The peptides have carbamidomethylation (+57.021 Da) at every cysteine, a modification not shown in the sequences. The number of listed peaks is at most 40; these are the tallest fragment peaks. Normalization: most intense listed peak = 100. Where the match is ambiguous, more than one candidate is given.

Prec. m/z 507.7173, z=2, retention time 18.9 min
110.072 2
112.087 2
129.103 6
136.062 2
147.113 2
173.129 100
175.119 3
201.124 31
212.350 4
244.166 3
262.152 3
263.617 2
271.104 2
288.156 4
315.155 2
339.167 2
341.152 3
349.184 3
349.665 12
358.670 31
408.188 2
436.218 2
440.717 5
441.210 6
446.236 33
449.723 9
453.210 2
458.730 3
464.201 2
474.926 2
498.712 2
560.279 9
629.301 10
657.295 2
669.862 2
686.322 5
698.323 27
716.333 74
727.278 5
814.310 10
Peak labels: 175.119 [y1] | 262.152 [y2] | 349.184 [y3] | 446.236 [y4] | 560.279 [y5] | 727.278 [y6] | 814.310 [y7] | 464.201 [y8 2+] | 201.124 [b2] | 288.156 [b3] | 629.301 [y6-H3PO4] | 315.155 [y6-H3PO4 2+] | 716.333 [y7-H3PO4] | 358.670 [y7-H3PO4 2+] | 173.129 [a2] | 458.730 [prec-H3PO4 2+] | 498.712 [prec-H2O 2+] | 112.087 [Imm-R-NH3]
Best match: SLSS(ph)NPSSR
ID confidence: almost certain
PTMs: phosphorylation on S4 | Precursor mass error: +2.1 ppm | Explained intensity: 76% | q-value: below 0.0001 | Observed mass: 1013.420 Da | Order not shown by the fragments: none

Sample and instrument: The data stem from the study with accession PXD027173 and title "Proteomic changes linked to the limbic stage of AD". Sample from Homo sapiens. Recorded for this sample: material: brain tissue, entorhinal cortex; clinical group: Alzheimer's disease (Braak stage III-IV); extract: Fe(III)-IMAC phosphopeptide enrichment. Proteolysis: trypsin. Recorded with HCD fragmentation (instrument: Q Exactive HF).